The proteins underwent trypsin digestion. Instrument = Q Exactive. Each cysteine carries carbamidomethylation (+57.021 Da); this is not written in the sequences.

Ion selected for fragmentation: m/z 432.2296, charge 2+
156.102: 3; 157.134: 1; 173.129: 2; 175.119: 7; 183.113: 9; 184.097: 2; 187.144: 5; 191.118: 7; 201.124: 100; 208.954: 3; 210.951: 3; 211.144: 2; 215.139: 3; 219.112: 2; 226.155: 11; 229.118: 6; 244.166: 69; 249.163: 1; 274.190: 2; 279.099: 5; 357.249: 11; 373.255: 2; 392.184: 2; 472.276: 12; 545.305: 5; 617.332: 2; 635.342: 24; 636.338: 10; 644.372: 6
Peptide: DLYDLPK - 0.95
Molecular formula: C40H62N8O13
Calculated monoisotopic mass: 862.4436 Da
Error: +1.2 ppm
Intensity explained: 77%
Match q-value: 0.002
Observed mass: 862.445 Da
Order not fixed by the main ion series: D1-L2, P6-K7
Fragment assignments: 244.17 y2, 357.25 y3, 472.28 y4, 635.34 y5, 229.12 b2, 392.18 b3, 226.16 y2-18, 617.33 y5-18, 201.12 a2, 211.14 internal-LP, 279.10 internal-YD